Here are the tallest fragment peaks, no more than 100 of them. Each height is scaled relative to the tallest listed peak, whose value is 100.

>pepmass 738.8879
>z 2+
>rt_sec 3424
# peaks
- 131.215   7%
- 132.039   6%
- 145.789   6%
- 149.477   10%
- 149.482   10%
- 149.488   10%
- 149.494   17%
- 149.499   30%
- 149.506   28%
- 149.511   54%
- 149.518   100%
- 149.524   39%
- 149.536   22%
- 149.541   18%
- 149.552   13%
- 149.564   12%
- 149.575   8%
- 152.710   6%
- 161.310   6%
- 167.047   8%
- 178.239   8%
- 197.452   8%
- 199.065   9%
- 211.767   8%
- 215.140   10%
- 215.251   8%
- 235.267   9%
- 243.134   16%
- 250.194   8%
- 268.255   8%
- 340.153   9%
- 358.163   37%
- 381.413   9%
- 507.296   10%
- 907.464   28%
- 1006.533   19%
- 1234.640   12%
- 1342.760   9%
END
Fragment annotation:
a2 215.140
b2 243.134
b3-H2O 340.153
b3 358.163
y4 507.296
y8 907.464
y9 1006.533
y11 1234.640
Ranking:
1) IEDLVGNTQNVFK (prob. 90%)
Molecular formula: C65H105N17O22
Calculated mass: 1475.7620 Da
Error: -0.5 ppm
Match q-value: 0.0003
Source protein: Replication factor C subunit 1 (PBANKA_0316000, A0A509AF53)
Residues: 321-333
Taxon: Plasmodium berghei
Observed mass: 1475.761 Da

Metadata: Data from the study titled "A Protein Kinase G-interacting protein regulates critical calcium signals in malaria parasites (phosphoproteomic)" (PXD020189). Sample: Plasmodium berghei ANKA. Sample conditions: strain: ANKA. Enzyme used for proteolysis: trypsin. The data come from Orbitrap Fusion Lumos.